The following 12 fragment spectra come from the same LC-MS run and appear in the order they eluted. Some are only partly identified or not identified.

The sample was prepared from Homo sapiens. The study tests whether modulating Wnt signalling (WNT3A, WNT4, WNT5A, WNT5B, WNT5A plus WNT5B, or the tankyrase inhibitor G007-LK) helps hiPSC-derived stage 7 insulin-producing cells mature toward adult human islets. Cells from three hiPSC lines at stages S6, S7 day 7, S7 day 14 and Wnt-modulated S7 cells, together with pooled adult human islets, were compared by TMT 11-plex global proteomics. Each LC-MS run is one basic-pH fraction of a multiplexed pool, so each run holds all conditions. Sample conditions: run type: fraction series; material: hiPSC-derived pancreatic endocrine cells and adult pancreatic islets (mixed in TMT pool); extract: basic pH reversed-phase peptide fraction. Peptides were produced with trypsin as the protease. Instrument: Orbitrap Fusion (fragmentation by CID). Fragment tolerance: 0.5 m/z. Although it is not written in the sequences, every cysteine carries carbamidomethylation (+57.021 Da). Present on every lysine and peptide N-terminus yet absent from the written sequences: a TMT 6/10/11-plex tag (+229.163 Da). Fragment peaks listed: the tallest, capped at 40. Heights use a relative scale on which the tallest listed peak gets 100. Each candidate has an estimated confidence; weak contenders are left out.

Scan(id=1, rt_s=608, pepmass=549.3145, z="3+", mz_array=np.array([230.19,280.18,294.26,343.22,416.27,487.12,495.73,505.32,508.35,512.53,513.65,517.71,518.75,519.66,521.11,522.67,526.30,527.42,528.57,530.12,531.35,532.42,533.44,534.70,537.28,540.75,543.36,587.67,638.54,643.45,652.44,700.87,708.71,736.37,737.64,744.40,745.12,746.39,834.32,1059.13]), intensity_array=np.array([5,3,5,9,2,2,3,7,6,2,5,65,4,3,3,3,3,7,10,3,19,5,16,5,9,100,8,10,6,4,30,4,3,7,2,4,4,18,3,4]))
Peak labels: 343.22 -> y3; 834.32 -> y8; 294.26 -> b1^2; 537.28 -> b6^2; 652.44 -> b8^2; 700.87 -> b9^2; 736.37 -> b10^2; 528.57 -> b6-18^2; 587.67 -> b7^2 or b1
Candidates:
* KPQSSSTEPAR (confidence 0.70)

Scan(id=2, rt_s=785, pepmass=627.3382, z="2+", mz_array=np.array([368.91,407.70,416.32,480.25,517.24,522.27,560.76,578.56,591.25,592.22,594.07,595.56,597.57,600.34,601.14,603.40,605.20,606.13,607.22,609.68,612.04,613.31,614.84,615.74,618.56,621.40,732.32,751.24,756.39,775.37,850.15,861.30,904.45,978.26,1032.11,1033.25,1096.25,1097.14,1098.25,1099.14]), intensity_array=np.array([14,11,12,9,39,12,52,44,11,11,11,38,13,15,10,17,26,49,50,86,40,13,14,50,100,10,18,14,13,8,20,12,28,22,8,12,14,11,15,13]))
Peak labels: 732.32 -> y6; 861.30 -> y7; 522.27 -> b2; 751.24 -> b4; 850.15 -> b5; 978.26 -> b6; 605.20 -> b3-18; 618.56 -> precursor-18^2
Candidates:
* YETQVQTR (confidence 0.75)

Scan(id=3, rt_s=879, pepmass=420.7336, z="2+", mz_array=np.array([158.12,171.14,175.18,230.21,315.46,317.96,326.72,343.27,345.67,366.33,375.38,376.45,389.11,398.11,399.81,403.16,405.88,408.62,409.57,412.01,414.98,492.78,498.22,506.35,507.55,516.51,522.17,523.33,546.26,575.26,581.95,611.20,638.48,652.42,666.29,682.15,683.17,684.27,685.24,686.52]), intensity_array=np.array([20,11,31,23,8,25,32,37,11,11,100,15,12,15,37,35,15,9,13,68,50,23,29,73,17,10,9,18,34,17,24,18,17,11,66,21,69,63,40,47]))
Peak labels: none made
Candidates: unknown

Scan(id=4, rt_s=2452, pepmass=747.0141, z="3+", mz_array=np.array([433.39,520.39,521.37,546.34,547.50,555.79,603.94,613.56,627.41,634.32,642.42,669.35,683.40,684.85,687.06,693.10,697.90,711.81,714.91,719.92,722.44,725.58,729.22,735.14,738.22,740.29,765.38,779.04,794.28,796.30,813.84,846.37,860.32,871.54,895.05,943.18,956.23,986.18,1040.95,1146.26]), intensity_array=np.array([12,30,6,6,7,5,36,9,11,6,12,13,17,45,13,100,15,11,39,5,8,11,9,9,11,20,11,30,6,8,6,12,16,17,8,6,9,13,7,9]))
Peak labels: none made
Candidates: unidentified

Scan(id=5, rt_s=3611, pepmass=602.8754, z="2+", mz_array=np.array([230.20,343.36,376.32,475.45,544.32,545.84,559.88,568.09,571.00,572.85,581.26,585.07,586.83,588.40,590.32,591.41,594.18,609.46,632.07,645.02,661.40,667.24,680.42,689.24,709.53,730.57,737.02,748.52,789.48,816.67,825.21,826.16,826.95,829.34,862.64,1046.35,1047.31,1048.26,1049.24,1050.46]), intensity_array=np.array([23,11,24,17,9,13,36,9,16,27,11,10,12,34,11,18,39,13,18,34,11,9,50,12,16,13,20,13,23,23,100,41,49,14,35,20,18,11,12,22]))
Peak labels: none made
Candidates: no confident match

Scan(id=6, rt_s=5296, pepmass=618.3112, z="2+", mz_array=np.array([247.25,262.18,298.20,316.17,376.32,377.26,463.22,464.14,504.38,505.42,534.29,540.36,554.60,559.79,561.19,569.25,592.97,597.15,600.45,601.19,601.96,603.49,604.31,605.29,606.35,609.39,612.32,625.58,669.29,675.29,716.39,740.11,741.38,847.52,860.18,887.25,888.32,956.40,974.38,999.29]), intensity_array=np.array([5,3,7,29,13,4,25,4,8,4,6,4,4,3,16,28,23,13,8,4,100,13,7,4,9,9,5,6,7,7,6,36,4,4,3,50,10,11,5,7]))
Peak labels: none made
Candidates: none found

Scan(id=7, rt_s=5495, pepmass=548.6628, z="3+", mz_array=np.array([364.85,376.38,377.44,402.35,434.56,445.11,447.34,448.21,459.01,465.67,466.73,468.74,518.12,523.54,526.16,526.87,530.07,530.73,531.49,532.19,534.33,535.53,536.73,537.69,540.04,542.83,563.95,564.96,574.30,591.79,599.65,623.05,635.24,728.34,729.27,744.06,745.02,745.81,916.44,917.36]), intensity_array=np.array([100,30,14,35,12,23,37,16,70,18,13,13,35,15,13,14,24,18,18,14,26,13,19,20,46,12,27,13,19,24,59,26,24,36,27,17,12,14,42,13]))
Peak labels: 376.38 -> y1; 447.34 -> y2; 518.12 -> y3; 728.34 -> y5; 364.85 -> y5^2; 530.07 -> b2; 402.35 -> b4^2; 916.44 -> b5; 459.01 -> b5^2; 563.95 -> b7^2; 599.65 -> b8^2; 635.24 -> b9^2; 542.83 -> precursor-18^3; 917.36 -> b5 M+1
Candidates:
* HYCLLPLAAK (confidence 0.75)

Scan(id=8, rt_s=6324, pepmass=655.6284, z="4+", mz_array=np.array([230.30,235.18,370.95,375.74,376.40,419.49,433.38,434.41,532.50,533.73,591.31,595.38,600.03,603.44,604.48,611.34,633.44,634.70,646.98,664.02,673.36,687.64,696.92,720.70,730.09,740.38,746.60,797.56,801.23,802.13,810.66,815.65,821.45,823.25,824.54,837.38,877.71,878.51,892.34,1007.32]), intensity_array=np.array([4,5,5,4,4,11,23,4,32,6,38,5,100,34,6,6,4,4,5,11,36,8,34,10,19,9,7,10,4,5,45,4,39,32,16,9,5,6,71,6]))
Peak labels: none made
Candidates: unknown

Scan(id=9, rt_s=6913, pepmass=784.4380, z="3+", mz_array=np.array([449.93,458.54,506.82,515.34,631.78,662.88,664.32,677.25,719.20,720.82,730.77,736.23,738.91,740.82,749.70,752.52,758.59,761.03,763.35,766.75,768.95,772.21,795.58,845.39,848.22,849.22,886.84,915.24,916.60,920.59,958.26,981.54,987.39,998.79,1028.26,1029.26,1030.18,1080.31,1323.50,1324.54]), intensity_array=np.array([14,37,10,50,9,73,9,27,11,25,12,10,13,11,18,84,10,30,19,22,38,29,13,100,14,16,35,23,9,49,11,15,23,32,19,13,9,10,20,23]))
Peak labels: none made
Candidates: none found

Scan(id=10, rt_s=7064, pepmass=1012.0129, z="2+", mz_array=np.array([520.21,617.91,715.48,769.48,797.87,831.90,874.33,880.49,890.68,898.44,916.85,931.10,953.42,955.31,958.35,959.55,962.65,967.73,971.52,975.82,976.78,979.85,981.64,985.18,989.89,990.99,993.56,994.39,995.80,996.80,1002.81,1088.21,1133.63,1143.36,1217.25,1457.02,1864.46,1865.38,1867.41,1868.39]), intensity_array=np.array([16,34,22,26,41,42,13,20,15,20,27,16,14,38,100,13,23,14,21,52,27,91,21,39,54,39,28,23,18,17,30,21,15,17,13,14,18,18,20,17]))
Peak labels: none made
Candidates: no reliable match

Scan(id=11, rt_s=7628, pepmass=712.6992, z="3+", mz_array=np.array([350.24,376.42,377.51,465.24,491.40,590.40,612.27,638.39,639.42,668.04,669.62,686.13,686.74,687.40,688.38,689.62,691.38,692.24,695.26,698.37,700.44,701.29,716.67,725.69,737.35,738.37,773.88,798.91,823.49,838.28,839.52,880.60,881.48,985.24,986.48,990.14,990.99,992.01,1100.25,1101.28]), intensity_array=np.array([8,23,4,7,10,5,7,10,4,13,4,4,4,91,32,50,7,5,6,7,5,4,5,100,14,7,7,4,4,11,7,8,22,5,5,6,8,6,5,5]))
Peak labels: none made
Candidates: no confident match

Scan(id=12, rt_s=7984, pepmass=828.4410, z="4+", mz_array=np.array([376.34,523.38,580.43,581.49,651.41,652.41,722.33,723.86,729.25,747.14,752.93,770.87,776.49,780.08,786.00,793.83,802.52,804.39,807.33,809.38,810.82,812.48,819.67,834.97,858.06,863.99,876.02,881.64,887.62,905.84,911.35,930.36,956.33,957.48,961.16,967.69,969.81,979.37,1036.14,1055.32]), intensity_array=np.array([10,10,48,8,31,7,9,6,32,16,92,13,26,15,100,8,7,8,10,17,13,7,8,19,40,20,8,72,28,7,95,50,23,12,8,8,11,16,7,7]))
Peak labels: none made
Candidates: unidentified